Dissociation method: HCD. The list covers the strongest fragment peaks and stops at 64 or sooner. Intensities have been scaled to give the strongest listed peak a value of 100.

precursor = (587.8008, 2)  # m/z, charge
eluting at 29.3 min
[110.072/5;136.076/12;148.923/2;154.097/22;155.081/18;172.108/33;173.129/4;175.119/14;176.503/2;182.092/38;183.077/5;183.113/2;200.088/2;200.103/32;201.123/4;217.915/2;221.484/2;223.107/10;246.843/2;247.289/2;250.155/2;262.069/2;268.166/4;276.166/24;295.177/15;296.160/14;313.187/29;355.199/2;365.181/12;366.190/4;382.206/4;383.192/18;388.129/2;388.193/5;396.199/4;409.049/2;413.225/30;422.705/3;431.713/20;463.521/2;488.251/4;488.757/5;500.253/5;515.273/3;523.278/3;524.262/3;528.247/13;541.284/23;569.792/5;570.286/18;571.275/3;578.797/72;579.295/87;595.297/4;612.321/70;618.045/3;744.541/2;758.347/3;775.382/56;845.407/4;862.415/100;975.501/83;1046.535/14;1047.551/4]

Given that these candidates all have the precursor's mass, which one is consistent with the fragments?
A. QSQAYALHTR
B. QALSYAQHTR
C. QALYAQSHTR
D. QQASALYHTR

B, that is, QALSYAQHTR.

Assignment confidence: secure
Labelled peaks:
y7: 862.415
parent-H2O^2 isotope: 579.295
y8: 975.501
parent-H2O^2: 578.797
y5: 612.321
y6: 775.382
b2-H2O: 182.092
a2: 172.108
b2: 200.103
y3: 413.225
b3: 313.187
y2: 276.166
y4: 541.284
y7^2: 431.713
b4-NH3: 383.192
b3-H2O: 295.177
y1: 175.119
b3-NH3: 296.160
y9: 1046.535
imm. Y: 136.076
y8^2 isotope: 488.757
imm. H: 110.072
b2-NH3: 183.077
y6^2: 388.193
y8^2: 488.251
int LS-CO: 173.129
b4-H2O: 382.206
y5-NH3: 595.297
y3-NH3: 396.199
int LS: 201.123
y4-NH3: 524.262
y4-H2O: 523.278
y7-H2O^2: 422.705
int LS-H2O: 183.113